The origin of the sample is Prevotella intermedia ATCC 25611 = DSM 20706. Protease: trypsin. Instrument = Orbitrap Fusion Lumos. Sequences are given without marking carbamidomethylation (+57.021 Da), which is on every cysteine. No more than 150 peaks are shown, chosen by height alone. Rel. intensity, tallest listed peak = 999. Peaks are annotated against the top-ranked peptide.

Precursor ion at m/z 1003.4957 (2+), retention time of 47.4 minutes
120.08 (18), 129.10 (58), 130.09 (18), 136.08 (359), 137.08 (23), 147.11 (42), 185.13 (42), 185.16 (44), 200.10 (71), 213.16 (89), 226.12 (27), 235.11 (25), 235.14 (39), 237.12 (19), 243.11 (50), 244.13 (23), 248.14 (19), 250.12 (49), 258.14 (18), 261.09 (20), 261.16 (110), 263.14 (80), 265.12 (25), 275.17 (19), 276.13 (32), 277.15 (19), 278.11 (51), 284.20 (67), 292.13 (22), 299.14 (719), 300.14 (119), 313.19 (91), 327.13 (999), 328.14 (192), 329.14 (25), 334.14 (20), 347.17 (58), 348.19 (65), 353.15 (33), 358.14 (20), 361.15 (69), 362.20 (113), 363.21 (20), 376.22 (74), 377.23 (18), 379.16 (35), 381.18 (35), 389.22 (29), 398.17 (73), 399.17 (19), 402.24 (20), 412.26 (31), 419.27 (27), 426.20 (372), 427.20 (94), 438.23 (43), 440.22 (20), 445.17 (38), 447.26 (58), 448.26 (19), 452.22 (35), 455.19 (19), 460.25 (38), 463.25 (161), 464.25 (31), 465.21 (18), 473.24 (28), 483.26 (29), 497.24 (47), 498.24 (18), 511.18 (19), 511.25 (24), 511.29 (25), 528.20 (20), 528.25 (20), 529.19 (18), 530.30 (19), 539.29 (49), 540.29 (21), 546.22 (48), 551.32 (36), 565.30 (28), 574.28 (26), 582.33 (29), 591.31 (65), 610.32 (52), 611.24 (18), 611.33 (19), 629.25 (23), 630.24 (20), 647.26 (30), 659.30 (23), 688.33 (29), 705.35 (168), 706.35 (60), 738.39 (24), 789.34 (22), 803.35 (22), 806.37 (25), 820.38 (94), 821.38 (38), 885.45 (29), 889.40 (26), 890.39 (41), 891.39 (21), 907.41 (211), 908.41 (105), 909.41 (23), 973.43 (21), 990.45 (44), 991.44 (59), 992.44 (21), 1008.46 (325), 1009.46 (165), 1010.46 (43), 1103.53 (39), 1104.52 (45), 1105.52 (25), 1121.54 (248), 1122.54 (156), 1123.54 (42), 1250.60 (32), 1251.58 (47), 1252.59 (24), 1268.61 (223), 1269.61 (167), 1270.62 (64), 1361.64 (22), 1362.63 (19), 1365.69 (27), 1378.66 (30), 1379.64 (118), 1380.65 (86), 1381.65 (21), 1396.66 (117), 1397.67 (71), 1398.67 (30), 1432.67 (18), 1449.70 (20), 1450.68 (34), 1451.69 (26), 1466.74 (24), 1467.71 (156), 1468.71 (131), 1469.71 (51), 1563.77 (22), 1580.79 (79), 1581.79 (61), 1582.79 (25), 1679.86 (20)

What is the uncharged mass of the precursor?
2004.977 Da, obtained as 2 × (m/z − 1.00728).

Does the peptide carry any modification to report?
No, none to report.

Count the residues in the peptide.
Its length is 17 residues.

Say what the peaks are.
| m/z | ion |
|---|---|
| 147.11 | y1 |
| 261.16 | y2 |
| 362.20 | y3 |
| 463.25 | y4 |
| 591.31 | y5 |
| 705.35 | y6 |
| 820.38 | y7 |
| 907.41 | y8 |
| 1008.46 | y9 |
| 1121.54 | y10 |
| 1268.61 | y11 |
| 1396.66 | y12 |
| 1467.71 | y13 |
| 1580.79 | y14 |
| 1679.86 | y15 |
| 327.13 | b2 |
| 426.20 | b3 |
| 539.29 | b4 |
| 610.32 | b5 |
| 738.39 | b6 |
| 885.45 | b7 |
| 129.10 | y1-H2O |
| 130.09 | y1-NH3 |
| 244.13 | y2-NH3 |
| 574.28 | y5-NH3 |
| 688.33 | y6-NH3 |
| 803.35 | y7-NH3 |
| 889.40 | y8-H2O |
| 890.39 | y8-NH3 |
| 990.45 | y9-H2O |
| 991.44 | y9-NH3 |
| 1103.53 | y10-H2O |
| 1104.52 | y10-NH3 |
| 1250.60 | y11-H2O |
| 1251.58 | y11-NH3 |
| 1378.66 | y12-H2O |
| 1379.64 | y12-NH3 |
| 1449.70 | y13-H2O |
| 1450.68 | y13-NH3 |
| 1563.77 | y14-NH3 |
| 299.14 | a2 |
| 511.29 | a4 |
| 582.33 | a5 |
| 185.13 | internal LA |
| 185.16 | internal VL-CO |
| 200.10 | internal AQ |
| 213.16 | internal VL |
| 235.14 | internal YV-CO |
| 243.11 | internal NQ |
| 248.14 | internal QF-CO |
| 263.14 | internal YV |
| 276.13 | internal QF |
| 284.20 | internal VLA |
| 313.19 | internal LAQ |
| 347.17 | internal AQF |
| 358.14 | internal DNQ |
| 376.22 | internal YVL |
| 389.22 | internal QFL |
| 412.26 | internal VLAQ |
| 445.17 | internal SDNQ |
| 447.26 | internal YVLA |
| 460.25 | internal LAQF |
| 120.08 | F immonium |
| 136.08 | Y immonium |
| 137.08 | Y immonium iso1 |
| 300.14 | a2 iso1 |
| 328.14 | b2 iso1 |
| 329.14 | b2 iso2 |
| 363.21 | y3 iso1 |
| 377.23 | internal YVL iso1 |
| 427.20 | b3 iso1 |
| 448.26 | internal YVLA iso1 |
| 464.25 | y4 iso1 |
| 540.29 | b4 iso1 |
| 611.33 | b5 iso1 |
| 706.35 | y6 iso1 |
| 821.38 | y7 iso1 |
| 891.39 | y8-NH3 iso1 |
| 908.41 | y8 iso1 |
| 909.41 | y8 iso2 |
| 992.44 | y9-NH3 iso1 |
| 1009.46 | y9 iso1 |
| 1010.46 | y9 iso2 |
| 1122.54 | y10 iso1 |
| 1123.54 | y10 iso2 |
| 1252.59 | y11-NH3 iso1 |
| 1269.61 | y11 iso1 |
| 1270.62 | y11 iso2 |
| 1380.65 | y12-NH3 iso1 |
| 1381.65 | y12-NH3 iso2 |
| 1397.67 | y12 iso1 |
| 1398.67 | y12 iso2 |
| 1451.69 | y13-NH3 iso1 |
| 1468.71 | y13 iso1 |
| 1469.71 | y13 iso2 |
| 1581.79 | y14 iso1 |
| 1582.79 | y14 iso2 |

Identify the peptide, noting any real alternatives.
YYVLAQFLTSDNQTTNK, almost certain, 99%